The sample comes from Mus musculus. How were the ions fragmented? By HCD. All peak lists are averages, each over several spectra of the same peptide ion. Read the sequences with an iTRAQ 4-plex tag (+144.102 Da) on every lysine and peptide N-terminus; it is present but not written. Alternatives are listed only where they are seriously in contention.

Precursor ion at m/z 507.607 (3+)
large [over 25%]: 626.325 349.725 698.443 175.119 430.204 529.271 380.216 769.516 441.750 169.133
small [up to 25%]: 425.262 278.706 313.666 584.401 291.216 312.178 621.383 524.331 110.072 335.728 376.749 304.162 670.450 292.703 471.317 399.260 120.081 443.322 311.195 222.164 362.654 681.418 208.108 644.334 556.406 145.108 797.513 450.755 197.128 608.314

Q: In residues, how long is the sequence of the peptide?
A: 12 residues in total.

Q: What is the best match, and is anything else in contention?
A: RGIINVPVGS[+79.9663]ER
P(correct): 0.99

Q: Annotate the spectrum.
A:
626.325  y6-H3PO4
349.725  b5++
698.443  b5
175.119  y1
430.204  y4-H3PO4
529.271  y5-H3PO4
769.516  a6
169.133  VP-CO internal
313.666  y6-H3PO4++
584.401  b4
304.162  y2
670.450  a5
292.703  b4++
471.317  b3
399.260  b6++
443.322  a3
362.654  y6++
681.418  b5-NH3
556.406  a4
145.108  cleaved tag
797.513  b6
197.128  VP internal

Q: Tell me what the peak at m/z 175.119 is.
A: The m/z 175.119 peak is y1, meaning the last residue (R), charge 1+.

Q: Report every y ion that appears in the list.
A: y1, y2 and y6.

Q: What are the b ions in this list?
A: b3, b4, b5 and b6.

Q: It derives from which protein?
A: Golgi membrane protein 1 (Golm1, Q91XA2), residues 366 to 377.